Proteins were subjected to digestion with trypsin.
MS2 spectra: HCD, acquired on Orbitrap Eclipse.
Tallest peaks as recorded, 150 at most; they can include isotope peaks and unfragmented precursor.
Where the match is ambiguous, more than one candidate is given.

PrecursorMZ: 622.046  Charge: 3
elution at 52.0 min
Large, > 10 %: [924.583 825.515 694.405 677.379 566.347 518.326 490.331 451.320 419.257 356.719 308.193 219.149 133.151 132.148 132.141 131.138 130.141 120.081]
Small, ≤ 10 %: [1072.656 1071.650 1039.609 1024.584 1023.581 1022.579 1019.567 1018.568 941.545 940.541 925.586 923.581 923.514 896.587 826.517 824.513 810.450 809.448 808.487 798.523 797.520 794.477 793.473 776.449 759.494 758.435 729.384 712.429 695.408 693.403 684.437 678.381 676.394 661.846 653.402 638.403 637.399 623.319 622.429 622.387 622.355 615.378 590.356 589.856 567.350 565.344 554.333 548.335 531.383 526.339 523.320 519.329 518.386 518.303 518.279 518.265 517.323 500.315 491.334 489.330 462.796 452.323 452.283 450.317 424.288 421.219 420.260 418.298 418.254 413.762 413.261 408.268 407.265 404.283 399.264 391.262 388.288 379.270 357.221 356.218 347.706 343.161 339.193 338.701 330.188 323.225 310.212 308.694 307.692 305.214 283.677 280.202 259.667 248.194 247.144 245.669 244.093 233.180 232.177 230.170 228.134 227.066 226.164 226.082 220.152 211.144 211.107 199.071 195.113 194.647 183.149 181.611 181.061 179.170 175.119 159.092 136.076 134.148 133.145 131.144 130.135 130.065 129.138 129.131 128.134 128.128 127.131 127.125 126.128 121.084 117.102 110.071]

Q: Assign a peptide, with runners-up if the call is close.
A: (tmtpro)-NVPPIVFVQDK(tmtpro) (very high, 99%)

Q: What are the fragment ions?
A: 518.326 -> b2+, 825.515 -> b5+, 451.320 -> y1+, 419.257 -> b1+, 566.347 -> y2+, 694.405 -> y3+, 120.081 -> F immonium, 924.583 -> b6+, 490.331 -> a2+, 132.141 -> reporter ion, 131.138 -> reporter ion, 133.151 -> reporter ion, 132.148 -> reporter ion, 677.379 -> y3-NH3+, 130.141 -> reporter ion, 219.149 -> internal-VF-CO, 131.144 -> reporter ion, 133.145 -> reporter ion, 134.148 -> reporter ion, 129.138 -> reporter ion, 519.329 -> b2+ iso1, 128.128 -> reporter ion, 127.131 -> reporter ion, 128.134 -> reporter ion, 338.701 -> y3-H2O++, 129.131 -> reporter ion, 305.214 -> whole tag, 407.265 -> internal-VPPI, 127.125 -> reporter ion, 130.135 -> reporter ion, 126.128 -> reporter ion, 793.473 -> y4+, 826.517 -> b5+ iso1, 615.378 -> b3+, 247.144 -> internal-VF, 797.520 -> a5+, 940.541 -> y5+, 676.394 -> y3-H2O+, 925.586 -> b6+ iso1, 567.350 -> y2+ iso1, 452.323 -> y1+ iso1, 183.149 -> internal-PI-CO, 695.408 -> y3+ iso1, 554.333 -> internal-PPIVF, 1071.650 -> b7+, 226.164 -> y1++, 896.587 -> a6+, 228.134 -> internal-VQ, 283.677 -> y2++, 391.262 -> a1+, 420.260 -> b1+ iso1, 244.093 -> internal-QD, 339.193 -> y3-NH3++, 211.144 -> internal-PI, 678.381 -> y3-NH3+ iso1, 548.335 -> y2-H2O+, 1039.609 -> y6+, 684.437 -> a4+, 310.212 -> internal-PIV, 941.545 -> y5+ iso1, 347.706 -> y3++, 121.084 -> F immonium iso1, 195.113 -> internal-PP, 1022.579 -> y6-NH3+, 491.334 -> a2+ iso1, 808.487 -> b5-NH3+, 220.152 -> internal-VF-CO iso1, 794.477 -> y4+ iso1, 923.514 -> y5-NH3+, 798.523 -> a5+ iso1, 500.315 -> b2-H2O+, 408.268 -> internal-VPPI iso1, 653.402 -> internal-PPIVFV, 343.161 -> internal-VQD, 1023.581 -> y6-NH3+ iso1, 712.429 -> b4+, 1072.656 -> b7+ iso1, 776.449 -> y4-NH3+

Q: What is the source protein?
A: Putative ribosome-binding factor A, mitochondrial (RBFA, Q8N0V3), residues 175 to 185.

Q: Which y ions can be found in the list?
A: y1, y2, y3, y4, y5 and y6.

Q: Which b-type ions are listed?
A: b1, b2, b3, b4, b5, b6 and b7.

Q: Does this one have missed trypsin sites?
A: No missed cleavages.